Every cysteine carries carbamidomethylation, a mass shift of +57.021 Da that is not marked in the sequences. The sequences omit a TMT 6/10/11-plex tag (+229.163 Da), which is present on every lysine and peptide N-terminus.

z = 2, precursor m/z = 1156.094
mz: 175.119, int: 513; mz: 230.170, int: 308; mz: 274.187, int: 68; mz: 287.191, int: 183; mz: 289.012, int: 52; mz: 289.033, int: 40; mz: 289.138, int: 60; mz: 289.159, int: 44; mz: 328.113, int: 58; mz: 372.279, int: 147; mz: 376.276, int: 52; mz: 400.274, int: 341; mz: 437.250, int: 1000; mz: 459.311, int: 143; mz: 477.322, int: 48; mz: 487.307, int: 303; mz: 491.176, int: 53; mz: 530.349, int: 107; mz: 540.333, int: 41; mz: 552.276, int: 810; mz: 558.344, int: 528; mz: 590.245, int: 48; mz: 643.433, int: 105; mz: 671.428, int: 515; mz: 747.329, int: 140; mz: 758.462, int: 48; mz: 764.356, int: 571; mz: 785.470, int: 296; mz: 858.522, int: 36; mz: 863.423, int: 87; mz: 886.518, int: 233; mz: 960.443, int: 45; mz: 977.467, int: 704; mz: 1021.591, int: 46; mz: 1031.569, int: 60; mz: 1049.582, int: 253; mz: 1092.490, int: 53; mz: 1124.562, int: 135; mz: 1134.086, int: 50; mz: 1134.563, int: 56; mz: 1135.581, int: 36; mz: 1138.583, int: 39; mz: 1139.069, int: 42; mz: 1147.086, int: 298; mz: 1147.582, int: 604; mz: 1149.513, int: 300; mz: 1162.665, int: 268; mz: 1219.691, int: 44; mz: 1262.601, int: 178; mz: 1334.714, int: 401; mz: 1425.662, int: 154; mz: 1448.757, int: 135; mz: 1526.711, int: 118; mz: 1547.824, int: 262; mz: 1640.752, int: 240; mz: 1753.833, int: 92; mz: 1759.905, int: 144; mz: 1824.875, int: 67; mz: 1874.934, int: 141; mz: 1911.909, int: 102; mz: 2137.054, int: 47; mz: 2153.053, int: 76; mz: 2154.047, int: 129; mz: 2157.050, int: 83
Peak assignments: y1 at 175.119 | intact tag at 230.170 | y2 at 274.187 | b1 at 287.191 | internal-PDD at 328.113 | a2 at 372.279 | b2 at 400.274 | y3 at 437.250 | a3 at 459.311 | b3 at 487.307 | internal-PDDY at 491.176 | a4 at 530.349 | b4-H2O at 540.333 | y4 at 552.276 | b4 at 558.344 | internal-PDDYV at 590.245 | a5 at 643.433 | b5 at 671.428 | y6-NH3 at 747.329 | y6 at 764.356 | b6 at 785.470 | a7 at 858.522 | y7 at 863.423 | b7 at 886.518 | y8-NH3 at 960.443 | y8 at 977.467 | a8 at 1021.591 | b8-H2O at 1031.569 | b8 at 1049.582 | y9 at 1092.490 | prec-H2O(2+) at 1147.086 | prec-NH3(2+) at 1147.582 | y10 at 1149.513 | b9 at 1162.665 | b10 at 1219.691 | y11 at 1262.601 | b11 at 1334.714 | y12 at 1425.662 | b12 at 1448.757 | y13 at 1526.711 | b13 at 1547.824 | y14 at 1640.752 | y15 at 1753.833 | b15 at 1759.905 | y16 at 1824.875 | b16 at 1874.934 | y17 at 1911.909 | b18 at 2137.054
Top hit: GLSAINTYIGDNVPDDYVR - very high
PTMs: only the fixed ones; Elemental formula: C99[13C]4H160N25[15N]O34; Monoisotopic mass: 2310.1695 Da; Explained intensity: 92%; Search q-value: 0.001; Species: Oceanidesulfovibrio marinus; Precursor neutral mass: 2310.173 Da; Order not shown by the fragments: P14-D15

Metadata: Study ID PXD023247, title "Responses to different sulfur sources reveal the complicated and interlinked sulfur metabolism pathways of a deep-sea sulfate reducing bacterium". The sample comes from Oceanidesulfovibrio marinus. Recorded for this sample: run type: fraction series; strain: CS1; material: cells. Digestion: trypsin. The instrument was Q Exactive Plus, and the fragmentation method was HCD.